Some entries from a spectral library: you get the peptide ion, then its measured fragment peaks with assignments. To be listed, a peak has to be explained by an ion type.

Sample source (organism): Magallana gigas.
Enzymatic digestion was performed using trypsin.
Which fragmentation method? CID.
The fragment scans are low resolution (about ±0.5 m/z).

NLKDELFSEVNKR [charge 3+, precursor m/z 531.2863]
285.22	3	y2-H2O
366.90	12	y6^2
417.28	12	y3
440.29	10	y7^2
455.68	14	y11^3
493.65	25	y12^3
496.67	12	y8^2
516.35	33	y4
517.34	4	y4 M+1
525.62	12	prec-H2O^3
600.32	8	b5
601.33	3	b5 M+1
618.97	51	y10^2
645.33	11	y5
646.22	3	y5 M+1
683.06	100	y11^2
713.39	11	b6
732.40	17	y6
733.38	8	y6 M+1
Estimated confidence: 99%

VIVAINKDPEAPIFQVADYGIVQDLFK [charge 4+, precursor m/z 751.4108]
522.26	38	y4
540.27	17	b10^2
624.52	31	b12^2
650.34	43	y5
680.94	20	b13^2
818.32	47	b15^2
853.39	43	b8
862.46	100	y7
894.58	17	b17-H2O^2
919.41	42	y8
920.39	25	y8 M+1
927.14	85	y16^2
961.15	39	b18^2
1042.64	17	b19^2
1071.24	58	b20^2
1076.01	19	y19^2
1127.71	44	b21^2
1150.58	38	b11
1151.63	17	b11 M+1
1298.84	21	b24^2
Estimated confidence: 99%

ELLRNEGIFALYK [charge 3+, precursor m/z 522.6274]
310.25	7	y2
321.42	30	y5^2
377.97	9	y6^2
405.30	8	y3-H2O
406.46	13	y7^2
423.37	8	y3
454.44	51	b8-H2O^2
471.25	16	y8^2
494.38	29	y4
512.47	18	b4
563.46	11	b10-H2O^2
605.75	13	y10^2
608.40	7	b5-H2O
641.39	100	y5
642.44	26	y5 M+1
662.29	13	y11^2
737.43	9	b6-H2O or y6-NH3
754.54	13	y6
794.46	39	b7-H2O or y7-NH3
811.51	26	y7
Estimated confidence: 99%